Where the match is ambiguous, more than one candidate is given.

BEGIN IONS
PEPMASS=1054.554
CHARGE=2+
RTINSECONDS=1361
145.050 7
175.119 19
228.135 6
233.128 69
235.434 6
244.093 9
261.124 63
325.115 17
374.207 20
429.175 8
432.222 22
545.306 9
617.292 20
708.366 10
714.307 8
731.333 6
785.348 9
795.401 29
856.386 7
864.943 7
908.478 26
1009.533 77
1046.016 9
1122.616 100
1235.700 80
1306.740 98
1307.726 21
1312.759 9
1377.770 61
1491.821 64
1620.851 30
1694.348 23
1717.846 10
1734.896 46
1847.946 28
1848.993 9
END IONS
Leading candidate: PYLNENAALLTLSYLGAER
Confidence: secure
Chemical formula: C95H150N24O30
Calculated mass: 2107.0950 Da
Intensity explained: 86%
Labelled peaks: y1 (175.119), int. LN (228.135), a2 (233.128), int. NE (244.093), b2 (261.124), b3 (374.207), int. NENA (429.175), y4 (432.222), y5 (545.306), b5 (617.292), y6 (708.366), b6-NH3 (714.307), b6 (731.333), b7-NH3 (785.348), y7 (795.401), b8-NH3 (856.386), y8 (908.478), y9 (1009.533), y10 (1122.616), y11 (1235.700), y12 (1306.740), y13 (1377.770), y14 (1491.821), y15 (1620.851), y16 (1734.896)

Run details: Culture supernatant (DMEM, 39 °C, 5 h) centrifuged, filtered, concentrated, SEC-purified into EVs and EV-depleted ESP; EV surface shaved with trypsin (gel-free); EVs/ESP run on 1D SDS-PAGE, gel slices in-gel digested; nanoLC-MS/MS on Q Exactive HF. Conditions of this sample: organism: Anoplocephala perfoliata; material: excretory-secretory products (culture supernatant of adult worms); medium: supplemented DMEM; time: 5 h in vitro maintenance. Protein cleavage by trypsin. Mass spectrometer: Q Exactive HF.